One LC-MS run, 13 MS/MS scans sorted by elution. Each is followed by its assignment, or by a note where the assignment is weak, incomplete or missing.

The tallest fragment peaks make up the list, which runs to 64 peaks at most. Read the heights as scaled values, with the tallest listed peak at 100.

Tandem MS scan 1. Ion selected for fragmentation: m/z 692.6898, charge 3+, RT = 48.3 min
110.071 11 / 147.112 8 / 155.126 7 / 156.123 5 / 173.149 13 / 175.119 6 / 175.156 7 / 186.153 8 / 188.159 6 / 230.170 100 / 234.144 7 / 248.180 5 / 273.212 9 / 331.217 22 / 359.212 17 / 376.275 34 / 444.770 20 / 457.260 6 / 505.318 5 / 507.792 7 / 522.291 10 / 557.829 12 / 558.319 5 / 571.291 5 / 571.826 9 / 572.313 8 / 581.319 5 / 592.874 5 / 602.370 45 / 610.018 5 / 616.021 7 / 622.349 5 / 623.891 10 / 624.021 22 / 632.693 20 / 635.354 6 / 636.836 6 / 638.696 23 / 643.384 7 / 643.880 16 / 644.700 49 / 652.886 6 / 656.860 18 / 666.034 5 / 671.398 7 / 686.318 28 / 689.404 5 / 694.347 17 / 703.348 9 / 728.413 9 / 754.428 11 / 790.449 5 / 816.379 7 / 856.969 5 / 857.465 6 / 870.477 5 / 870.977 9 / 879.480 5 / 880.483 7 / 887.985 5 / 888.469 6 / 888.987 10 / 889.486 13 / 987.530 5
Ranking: {"(+229.16)-EM(+15.99)EDK(+229.16)VT(+79.97)SPEK(+229.16)": "uncertain, 50%", "(+229.16)-EM(+15.99)EDK(+229.16)VTS(+79.97)PEK(+229.16)": "uncertain, 50%"}
The doubt is over which residue is modified.
Protein match: cAMP-regulated phosphoprotein 19 (ARPP19, P56211)
Protein's organism: Homo sapiens
Marked peaks, assuming the first:
intact tag 230.170
a1 331.217
b1 359.212
y1 376.275
y2 505.318
b3-64 571.291
y3 602.370
y4-18 671.398
b4-64 686.318
y4 689.404

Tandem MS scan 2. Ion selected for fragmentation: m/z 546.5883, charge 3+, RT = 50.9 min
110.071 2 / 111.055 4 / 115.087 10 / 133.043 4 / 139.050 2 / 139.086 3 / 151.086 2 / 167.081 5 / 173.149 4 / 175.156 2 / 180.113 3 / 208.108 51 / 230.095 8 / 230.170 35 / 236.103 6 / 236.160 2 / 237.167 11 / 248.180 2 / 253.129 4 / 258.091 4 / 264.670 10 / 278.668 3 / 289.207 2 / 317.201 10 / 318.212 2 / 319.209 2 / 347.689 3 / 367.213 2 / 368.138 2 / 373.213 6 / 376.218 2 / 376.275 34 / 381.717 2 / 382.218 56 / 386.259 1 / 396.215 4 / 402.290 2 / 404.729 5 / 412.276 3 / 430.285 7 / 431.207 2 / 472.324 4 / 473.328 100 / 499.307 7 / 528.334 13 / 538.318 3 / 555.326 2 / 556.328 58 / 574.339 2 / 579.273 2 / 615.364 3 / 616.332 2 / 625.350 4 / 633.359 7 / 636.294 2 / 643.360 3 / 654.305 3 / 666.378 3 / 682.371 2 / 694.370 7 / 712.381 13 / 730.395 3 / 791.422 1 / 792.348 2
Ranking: {"(+229.16)-SLS(+79.97)GSS(+79.97)PC(+57.02)PK(+229.16)": "probable, 85%", "none of these": "outside chance, 15%"}
Calculated mass: 1636.7339 Da
Precursor mass error: +5.6 ppm
Intensity explained: 53%
Protein match: Serine/arginine repetitive matrix protein 2 (SRRM2, Q9UQ35)
Protein's organism: Homo sapiens
Marked peaks:
immonium C(cam) 133.043
int PC(+57.02)-28 230.095
intact tag 230.170
y2^2 237.167
int PC(+57.02) 258.091
a1 289.207
b1 317.201
y1 376.275
a2 402.290
b2-18 412.276
b2 430.285
y2 473.328
b3-98 499.307
b4-98 556.328
b3-18 579.273
y3-17 616.332
y3 633.359
b4-18 636.294
b5-98 643.360
b4 654.305

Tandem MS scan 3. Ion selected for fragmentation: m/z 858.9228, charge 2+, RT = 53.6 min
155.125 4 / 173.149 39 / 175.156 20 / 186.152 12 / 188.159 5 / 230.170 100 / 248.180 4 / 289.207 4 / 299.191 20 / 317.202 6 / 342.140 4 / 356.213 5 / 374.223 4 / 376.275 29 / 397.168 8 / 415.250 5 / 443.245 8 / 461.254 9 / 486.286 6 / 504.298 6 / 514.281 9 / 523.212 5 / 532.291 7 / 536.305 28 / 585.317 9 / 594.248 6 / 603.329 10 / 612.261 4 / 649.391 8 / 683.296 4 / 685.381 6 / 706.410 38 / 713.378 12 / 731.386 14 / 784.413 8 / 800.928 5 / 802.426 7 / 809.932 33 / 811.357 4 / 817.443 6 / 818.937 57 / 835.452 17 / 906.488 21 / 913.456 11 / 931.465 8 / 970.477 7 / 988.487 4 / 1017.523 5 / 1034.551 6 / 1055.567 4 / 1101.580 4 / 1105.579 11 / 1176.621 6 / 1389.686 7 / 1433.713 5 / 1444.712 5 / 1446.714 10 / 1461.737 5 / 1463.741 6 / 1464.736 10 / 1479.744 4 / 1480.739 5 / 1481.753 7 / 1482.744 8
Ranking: {"(+229.16)-S(+79.97)GSAAQAEGLC(+57.02)K(+229.16)": "probable, 90%", "(+229.16)-SGS(+79.97)AAQAEGLC(+57.02)K(+229.16)": "outside chance, 10%"}
The doubt is over which residue is modified.
Calculated mass: 1715.8319 Da
Precursor mass error: -0.5 ppm
Intensity explained: 55%
Protein match: Dol-P-Man:Man(5)GlcNAc(2)-PP-Dol alpha-1,3-mannosyltransferase (ALG3, Q92685)
Protein's organism: Homo sapiens
Marked peaks, assuming the first:
intact tag 230.170
b2-98 356.213
y1 376.275
b1 397.168
b3-98 443.245
b4-98 514.281
b3-18 523.212
y2 536.305
b5-98 585.317
b4-18 594.248
b4 612.261
y3 649.391
b5 683.296
y4 706.410
b6-98 713.378
b7-98 784.413
precursor-98^2 809.932
b6 811.357
y5-18 817.443
y5 835.452
y6 906.488
b8-98 913.456
b9-98 970.477
y7-17 1017.523
y7 1034.551
y8 1105.579
y9 1176.621

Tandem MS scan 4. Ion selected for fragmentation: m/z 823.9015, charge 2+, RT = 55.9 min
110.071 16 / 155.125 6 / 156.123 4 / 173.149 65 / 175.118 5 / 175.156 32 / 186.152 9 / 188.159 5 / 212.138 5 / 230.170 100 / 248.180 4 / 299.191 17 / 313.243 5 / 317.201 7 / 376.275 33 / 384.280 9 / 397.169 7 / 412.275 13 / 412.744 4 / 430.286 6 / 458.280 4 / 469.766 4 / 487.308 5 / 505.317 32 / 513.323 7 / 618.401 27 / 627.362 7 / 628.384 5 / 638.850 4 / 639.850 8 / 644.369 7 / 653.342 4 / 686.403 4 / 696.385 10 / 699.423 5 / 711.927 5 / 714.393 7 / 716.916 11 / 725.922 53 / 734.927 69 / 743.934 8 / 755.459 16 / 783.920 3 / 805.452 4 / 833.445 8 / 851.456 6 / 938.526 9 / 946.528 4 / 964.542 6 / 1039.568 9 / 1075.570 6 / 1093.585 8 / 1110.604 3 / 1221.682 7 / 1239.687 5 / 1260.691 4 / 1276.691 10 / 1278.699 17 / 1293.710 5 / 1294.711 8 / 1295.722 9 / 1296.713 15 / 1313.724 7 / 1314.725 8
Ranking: {"(+229.16)-S(+79.97)LTNS(+79.97)HLEK(+229.16)": "probable, 90%", "(+229.16)-SLT(+79.97)NS(+79.97)HLEK(+229.16)": "outside chance, 10%"}
The doubt is over which residue is modified.
Calculated mass: 1645.7883 Da
Precursor mass error: +0.1 ppm
Intensity explained: 36%
Protein match: Sodium-coupled neutral amino acid symporter 1 (SLC38A1, Q9H2H9)
Protein's organism: Homo sapiens
Marked peaks, assuming the first:
immonium H 110.071
intact tag 230.170
y1 376.275
b1 397.169
b2-98 412.275
y5-98^2 412.744
y6-98^2 469.766
y2-18 487.308
y2 505.317
b3-98 513.323
y3 618.401
b4-98 627.362
y4 755.459
y6-98 938.526
y7-98 1039.568

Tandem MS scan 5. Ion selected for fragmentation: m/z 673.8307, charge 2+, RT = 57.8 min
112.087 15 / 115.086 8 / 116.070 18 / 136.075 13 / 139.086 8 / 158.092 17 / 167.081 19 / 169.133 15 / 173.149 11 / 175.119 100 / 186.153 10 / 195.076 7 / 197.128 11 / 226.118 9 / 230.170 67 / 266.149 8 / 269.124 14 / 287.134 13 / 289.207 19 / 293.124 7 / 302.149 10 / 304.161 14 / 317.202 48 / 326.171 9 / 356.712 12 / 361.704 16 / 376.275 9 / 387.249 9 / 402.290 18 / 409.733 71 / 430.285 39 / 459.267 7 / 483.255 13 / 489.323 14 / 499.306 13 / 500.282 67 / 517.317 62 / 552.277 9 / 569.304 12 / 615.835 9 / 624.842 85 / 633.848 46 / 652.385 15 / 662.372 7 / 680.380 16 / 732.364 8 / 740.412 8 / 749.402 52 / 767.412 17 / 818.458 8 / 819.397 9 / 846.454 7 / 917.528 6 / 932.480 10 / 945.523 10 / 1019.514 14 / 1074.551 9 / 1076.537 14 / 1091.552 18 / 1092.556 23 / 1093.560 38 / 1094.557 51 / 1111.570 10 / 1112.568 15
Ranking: {"(+229.16)-SLSYS(+79.97)PVER": "secure, 99%"}
Calculated mass: 1345.6482 Da
Precursor mass error: -1.0 ppm
Intensity explained: 59%
Protein match: Serine/arginine repetitive matrix protein 2 (SRRM2, Q9UQ35)
Protein's organism: Homo sapiens
Marked peaks:
immonium R-17 112.087
immonium Y 136.075
y1-17 158.092
int PV-28 169.133
y1 175.119
int PV 197.128
intact tag 230.170
y2-17 287.134
a1 289.207
y2 304.161
b1 317.202
int PVE 326.171
a2 402.290
b2 430.285
y4-17 483.255
a3 489.323
b3-18 499.306
y4 500.282
b3 517.317
y5-98 569.304
precursor-98^2 624.842
a4 652.385
b4-18 662.372
b4 680.380
y6-98 732.364
b5-98 749.402
y7-98 819.397
b6-98 846.454
y8-98 932.480
b7-98 945.523

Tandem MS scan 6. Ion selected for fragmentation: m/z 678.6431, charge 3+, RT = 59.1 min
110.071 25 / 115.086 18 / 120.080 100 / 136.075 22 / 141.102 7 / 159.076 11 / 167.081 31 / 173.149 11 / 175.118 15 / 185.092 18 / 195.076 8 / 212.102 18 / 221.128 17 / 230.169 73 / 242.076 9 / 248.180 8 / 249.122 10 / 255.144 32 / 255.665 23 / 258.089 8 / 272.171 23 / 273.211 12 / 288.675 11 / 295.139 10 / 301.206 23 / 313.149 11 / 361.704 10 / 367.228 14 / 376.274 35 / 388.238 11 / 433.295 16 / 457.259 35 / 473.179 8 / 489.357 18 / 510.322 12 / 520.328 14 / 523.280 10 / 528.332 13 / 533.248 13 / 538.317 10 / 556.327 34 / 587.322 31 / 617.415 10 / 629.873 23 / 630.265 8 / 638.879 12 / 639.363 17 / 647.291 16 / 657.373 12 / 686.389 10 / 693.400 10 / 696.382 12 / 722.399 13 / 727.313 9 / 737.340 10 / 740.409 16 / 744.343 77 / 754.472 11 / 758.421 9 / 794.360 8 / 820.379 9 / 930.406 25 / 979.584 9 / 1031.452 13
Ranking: {"(+229.16)-ASS(+79.97)VTTFTGEPNTC(+57.02)PR": "probable, 90%"}
Calculated mass: 2032.9128 Da
Precursor mass error: -2.6 ppm
Intensity explained: 55%
Protein match: Cysteine-rich protein 2 (CRIP2, P52943)
Protein's organism: Homo sapiens
Marked peaks:
immonium F 120.080
int TG 159.076
y1 175.118
int PN 212.102
int TF-28 221.128
intact tag 230.169
int TF 249.122
y2-17 255.144
int C(+57.02)P 258.089
y2 272.171
a1 273.211
int PNT-18 295.139
b1 301.206
int PNT 313.149
b2 388.238
b3-98 457.259
int PNTC(+57.02) 473.179
y4 533.248
b4-98 556.327
y5-17 630.265
y5 647.291
b5-98 657.373
y6-17 727.313
b5-18 737.340
y6 744.343
b6-98 758.421
y8 930.406
y9 1031.452

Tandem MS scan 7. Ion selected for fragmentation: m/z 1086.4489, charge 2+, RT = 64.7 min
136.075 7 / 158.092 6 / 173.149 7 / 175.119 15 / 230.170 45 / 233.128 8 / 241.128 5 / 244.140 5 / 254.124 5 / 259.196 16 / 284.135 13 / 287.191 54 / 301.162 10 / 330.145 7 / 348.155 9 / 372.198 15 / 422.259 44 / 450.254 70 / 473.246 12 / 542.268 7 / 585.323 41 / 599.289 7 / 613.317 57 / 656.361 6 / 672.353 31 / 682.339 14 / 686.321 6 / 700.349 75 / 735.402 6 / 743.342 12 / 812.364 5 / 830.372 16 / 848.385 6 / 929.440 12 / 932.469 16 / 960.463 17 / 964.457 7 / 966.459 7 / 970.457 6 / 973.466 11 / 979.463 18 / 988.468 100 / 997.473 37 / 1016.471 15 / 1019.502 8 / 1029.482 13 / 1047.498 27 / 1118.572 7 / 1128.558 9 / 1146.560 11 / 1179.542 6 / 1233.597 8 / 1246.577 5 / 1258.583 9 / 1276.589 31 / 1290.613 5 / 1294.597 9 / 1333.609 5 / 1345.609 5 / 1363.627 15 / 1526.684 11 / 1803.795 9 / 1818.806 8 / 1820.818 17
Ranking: {"(+229.16)-GYYSPYSVSGSGS(+79.97)TAGS(+79.97)R": "uncertain, 50%", "(+229.16)-GYYSPYSVSGS(+79.97)GSTAGS(+79.97)R": "uncertain, 45%"}
The doubt is over which residue is modified.
Protein match: Plectin (PLEC, Q15149)
Protein's organism: Homo sapiens
Marked peaks, assuming the first:
immonium Y 136.075
y1-17 158.092
y1 175.119
intact tag 230.170
y2-98 244.140
a1 259.196
b1 287.191
y3-98 301.162
int YSP-18 330.145
int YSP 348.155
y4-98 372.198
a2 422.259
b2 450.254
y5-98 473.246
a3 585.323
b3 613.317
a4 672.353
b4-18 682.339
b4 700.349
a6 932.469
b6 960.463
a7 1019.502
b7-18 1029.482
b7 1047.498
a8 1118.572
b8-18 1128.558
b8 1146.560
b9 1233.597
b10 1290.613

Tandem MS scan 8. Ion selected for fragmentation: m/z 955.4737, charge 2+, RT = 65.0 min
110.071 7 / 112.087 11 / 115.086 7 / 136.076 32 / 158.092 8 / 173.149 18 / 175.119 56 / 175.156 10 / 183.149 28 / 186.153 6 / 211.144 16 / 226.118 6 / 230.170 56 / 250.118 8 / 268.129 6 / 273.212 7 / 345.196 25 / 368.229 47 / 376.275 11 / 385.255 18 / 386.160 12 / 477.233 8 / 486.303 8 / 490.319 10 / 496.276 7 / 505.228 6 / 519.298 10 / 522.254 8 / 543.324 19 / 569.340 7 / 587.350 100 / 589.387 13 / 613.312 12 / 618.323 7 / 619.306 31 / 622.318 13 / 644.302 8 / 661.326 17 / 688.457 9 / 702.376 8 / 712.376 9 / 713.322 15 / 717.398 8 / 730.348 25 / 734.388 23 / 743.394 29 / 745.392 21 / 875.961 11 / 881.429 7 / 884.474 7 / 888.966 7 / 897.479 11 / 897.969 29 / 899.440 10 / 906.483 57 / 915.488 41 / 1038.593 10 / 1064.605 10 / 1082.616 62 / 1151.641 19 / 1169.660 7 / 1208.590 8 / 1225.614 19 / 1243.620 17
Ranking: {"(+229.16)-DC(+57.02)RS(+79.97)PGLLDTTPIR": "secure, 99%"}
Calculated mass: 1908.9332 Da
Precursor mass error: -0.2 ppm
Intensity explained: 57%
Protein match: Structure-specific endonuclease subunit SLX4 (SLX4, Q8IY92)
Protein's organism: Homo sapiens
Marked peaks:
immonium R-17 112.087
y1-17 158.092
y1 175.119
int PI-28 183.149
int PI 211.144
intact tag 230.170
b1 345.196
y3-17 368.229
y3 385.255
a2 477.233
y4 486.303
int PGLLD 496.276
b2 505.228
y5-18 569.340
y5 587.350
b9-98^2 613.312
b3-17 644.302
b3 661.326
y6 702.376
b4-98 730.348
y13-98^2 734.388
precursor-98^2 906.483
y10-18 1064.605
y10 1082.616
y11-98 1151.641
b9-98 1225.614

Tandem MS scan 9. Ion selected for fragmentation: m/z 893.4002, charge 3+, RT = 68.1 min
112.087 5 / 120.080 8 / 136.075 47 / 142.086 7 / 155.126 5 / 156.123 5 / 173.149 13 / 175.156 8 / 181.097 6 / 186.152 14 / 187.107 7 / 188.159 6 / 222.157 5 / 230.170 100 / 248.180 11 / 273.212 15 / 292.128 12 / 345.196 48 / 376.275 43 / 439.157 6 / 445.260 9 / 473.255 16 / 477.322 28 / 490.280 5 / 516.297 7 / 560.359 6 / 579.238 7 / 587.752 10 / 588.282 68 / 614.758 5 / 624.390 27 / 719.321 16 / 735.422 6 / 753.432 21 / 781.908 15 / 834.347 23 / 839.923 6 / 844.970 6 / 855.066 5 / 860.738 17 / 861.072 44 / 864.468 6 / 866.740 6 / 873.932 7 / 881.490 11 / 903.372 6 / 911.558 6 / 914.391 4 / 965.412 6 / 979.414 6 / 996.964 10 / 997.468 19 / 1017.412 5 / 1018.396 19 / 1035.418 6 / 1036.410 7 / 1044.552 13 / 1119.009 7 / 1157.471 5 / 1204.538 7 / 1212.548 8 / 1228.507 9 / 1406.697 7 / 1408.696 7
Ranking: {"(+229.16)-DQDMDS(+79.97)DRAYQYQEFTK(+229.16)": "secure, 99%"}
Calculated mass: 2677.1773 Da
Precursor mass error: +0.5 ppm
Intensity explained: 73%
Protein match: G patch domain-containing protein 2 (GPATCH2, Q9NW75)
Protein's organism: Homo sapiens
Marked peaks:
immonium R-17 112.087
immonium F 120.080
immonium Y 136.075
intact tag 230.170
int YQ 292.128
b1 345.196
y1 376.275
a2 445.260
b2 473.255
y2 477.322
b8-98^2 587.752
b3 588.282
y3 624.390
b4 719.321
y4-18 735.422
y4 753.432
y10^2 781.908
b5 834.347
precursor-98^3 860.738
precursor-98^3 13C 861.072
y5-17 864.468
y12-98^2 873.932
y5 881.490
b6-98 903.372
b13-98^2 914.391
y14-98^2 996.964
y14-98^2 13C 997.468
b7-98 1018.396
y6 1044.552

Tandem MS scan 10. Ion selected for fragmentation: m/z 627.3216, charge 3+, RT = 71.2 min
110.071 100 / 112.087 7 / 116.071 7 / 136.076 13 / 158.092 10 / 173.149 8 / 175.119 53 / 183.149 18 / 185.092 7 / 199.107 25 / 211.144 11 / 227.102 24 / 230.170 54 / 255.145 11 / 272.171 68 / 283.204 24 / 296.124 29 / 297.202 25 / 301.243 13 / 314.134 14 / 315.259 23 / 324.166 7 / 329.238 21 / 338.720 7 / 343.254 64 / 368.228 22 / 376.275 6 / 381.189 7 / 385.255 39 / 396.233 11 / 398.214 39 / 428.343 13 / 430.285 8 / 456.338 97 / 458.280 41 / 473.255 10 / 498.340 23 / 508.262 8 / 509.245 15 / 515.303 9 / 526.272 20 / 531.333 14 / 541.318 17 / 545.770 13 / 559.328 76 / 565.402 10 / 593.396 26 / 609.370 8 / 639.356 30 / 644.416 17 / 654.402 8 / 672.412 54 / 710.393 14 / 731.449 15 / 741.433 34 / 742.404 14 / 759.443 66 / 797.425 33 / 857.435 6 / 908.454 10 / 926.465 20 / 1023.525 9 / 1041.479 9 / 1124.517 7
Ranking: {"(+229.16)-VETLSPESALQGS(+79.97)PR": "probable, 90%"}
Calculated mass: 1878.9291 Da
Precursor mass error: +7.4 ppm
Intensity explained: 56%
Protein match: Forkhead box protein C2 (FOXC2, Q99958)
Protein's organism: Homo sapiens
Marked peaks:
immonium R-17 112.087
y1-17 158.092
y1 175.119
int SP 185.092
int PE-28 199.107
int PE 227.102
intact tag 230.170
y2-17 255.145
y2 272.171
int SPE-18 296.124
a1 301.243
int SPE 314.134
b1 329.238
y4-98 398.214
a2 430.285
b2 458.280
y5-98 526.272
a3 531.333
b3-18 541.318
b3 559.328
y6-98 639.356
a4 644.416
b4-18 654.402
b4 672.412
y7-98 710.393
a5 731.449
b5-18 741.433
b5 759.443
y8-98 797.425
y9-98 926.465
y10-98 1023.525

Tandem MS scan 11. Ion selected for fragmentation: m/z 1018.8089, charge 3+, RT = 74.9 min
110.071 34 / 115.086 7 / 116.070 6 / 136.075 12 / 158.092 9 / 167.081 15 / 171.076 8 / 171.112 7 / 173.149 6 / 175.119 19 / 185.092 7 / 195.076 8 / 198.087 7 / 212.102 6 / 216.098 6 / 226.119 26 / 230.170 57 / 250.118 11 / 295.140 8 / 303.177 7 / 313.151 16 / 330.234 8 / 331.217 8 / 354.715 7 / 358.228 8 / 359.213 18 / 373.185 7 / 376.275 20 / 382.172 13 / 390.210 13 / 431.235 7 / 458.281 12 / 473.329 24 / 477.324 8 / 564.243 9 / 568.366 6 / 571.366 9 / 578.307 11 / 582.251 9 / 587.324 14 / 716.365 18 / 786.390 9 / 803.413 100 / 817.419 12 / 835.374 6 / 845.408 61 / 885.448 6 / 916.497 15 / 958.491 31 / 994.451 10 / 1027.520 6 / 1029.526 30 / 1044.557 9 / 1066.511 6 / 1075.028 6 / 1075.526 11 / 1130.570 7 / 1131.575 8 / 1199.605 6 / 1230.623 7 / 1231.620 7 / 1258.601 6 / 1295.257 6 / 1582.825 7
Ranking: {"(+229.16)-EVEEELATSGGQS(+79.97)PTGEQIPQFQQR": "uncertain, 60%", "(+229.16)-EVEEELATS(+79.97)GGQSPTGEQIPQFQQR": "outside chance, 20%", "(+229.16)-EVEEELATSGGQSPT(+79.97)GEQIPQFQQR": "outside chance, 15%"}
The doubt is over which residue is modified.
Protein match: Microtubule-actin cross-linking factor 1, isoforms 6/7 (MACF1, O94854)
Protein's organism: Homo sapiens
Marked peaks, assuming the first:
y1-17 158.092
y1 175.119
int PQ 226.119
intact tag 230.170
y2 303.177
a1 331.217
b1 359.213
int PQF 373.185
y3 431.235
b2 458.281
y4 578.307
b3 587.324
b4 716.365
y6-17 786.390
y6 803.413
b5 845.408
y7 916.497
b6 958.491
b7 1029.526
y8 1044.557
b8 1130.570
b8 13C 1131.575
b9-18 1199.605
y10 1230.623
y10 13C 1231.620

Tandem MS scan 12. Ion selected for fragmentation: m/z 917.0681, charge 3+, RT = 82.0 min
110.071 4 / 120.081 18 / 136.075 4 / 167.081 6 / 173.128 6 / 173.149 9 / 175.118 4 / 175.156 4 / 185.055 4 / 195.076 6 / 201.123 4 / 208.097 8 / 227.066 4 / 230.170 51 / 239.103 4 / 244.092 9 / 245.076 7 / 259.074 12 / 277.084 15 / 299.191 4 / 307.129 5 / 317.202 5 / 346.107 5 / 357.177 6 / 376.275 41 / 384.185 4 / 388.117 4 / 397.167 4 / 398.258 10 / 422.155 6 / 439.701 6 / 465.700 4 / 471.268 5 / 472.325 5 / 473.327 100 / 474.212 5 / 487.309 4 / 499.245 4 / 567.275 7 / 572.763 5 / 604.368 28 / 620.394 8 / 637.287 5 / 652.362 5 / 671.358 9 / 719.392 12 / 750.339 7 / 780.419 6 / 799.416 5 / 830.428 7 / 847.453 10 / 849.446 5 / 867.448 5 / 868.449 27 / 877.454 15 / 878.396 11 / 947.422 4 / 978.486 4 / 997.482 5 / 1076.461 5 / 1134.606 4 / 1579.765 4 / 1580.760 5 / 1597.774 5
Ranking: {"(+229.16)-S(+79.97)VAS(+79.97)NQSEM(+15.99)EFSSLQDMPK(+229.16)": "secure, 98%"}
Calculated mass: 2748.1831 Da
Precursor mass error: -0.2 ppm
Intensity explained: 58%
Protein match: Cell cycle and apoptosis regulator protein 2 (CCAR2, Q8N163)
Protein's organism: Homo sapiens
Marked peaks:
immonium F 120.081
int SL-28 173.128
int SL 201.123
intact tag 230.170
int QD 244.092
int EM(+15.99)-18 259.074
int EM(+15.99) 277.084
int LQD 357.177
y1 376.275
b1 397.167
b2-98 398.258
y2 473.327
b3 567.275
y3 604.368
y4 719.392
b5-98 750.339
y5-17 830.428
y5 847.453
b6-98 878.396
y8 1134.606

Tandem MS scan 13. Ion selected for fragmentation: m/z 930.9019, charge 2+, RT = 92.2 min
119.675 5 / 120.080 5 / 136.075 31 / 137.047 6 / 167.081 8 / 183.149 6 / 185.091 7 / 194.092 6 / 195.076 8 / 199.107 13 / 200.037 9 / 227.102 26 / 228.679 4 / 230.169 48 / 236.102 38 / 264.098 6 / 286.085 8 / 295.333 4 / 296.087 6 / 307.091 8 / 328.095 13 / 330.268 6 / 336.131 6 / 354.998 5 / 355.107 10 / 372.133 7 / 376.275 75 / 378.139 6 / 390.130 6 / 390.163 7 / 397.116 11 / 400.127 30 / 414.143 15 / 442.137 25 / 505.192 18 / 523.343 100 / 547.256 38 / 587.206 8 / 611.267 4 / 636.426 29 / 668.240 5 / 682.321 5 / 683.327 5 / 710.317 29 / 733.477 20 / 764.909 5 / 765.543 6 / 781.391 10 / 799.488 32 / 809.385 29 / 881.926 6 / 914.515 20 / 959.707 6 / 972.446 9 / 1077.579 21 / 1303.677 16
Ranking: {"(+42.01)-SS(+79.97)M(+15.99)NPEYDYLFK(+229.16)": "uncertain, 55%", "(+42.01)-S(+79.97)SM(+15.99)NPEYDYLFK(+229.16)": "uncertain, 45%"}
The doubt is over which residue is modified.
Protein match: Ras-related protein Rab-1A (RAB1A, P62820)
Protein's organism: Homo sapiens
Marked peaks, assuming the first:
immonium F 120.080
immonium Y 136.075
intact tag 230.169
y1 376.275
int PEY 390.163
int PEYD 505.192
y2 523.343
y3 636.426
y4 799.488
y5 914.515
y6 1077.579
y8 1303.677

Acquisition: The material is from Homo sapiens. The digesting enzyme was trypsin. Analysis was carried out on Q Exactive.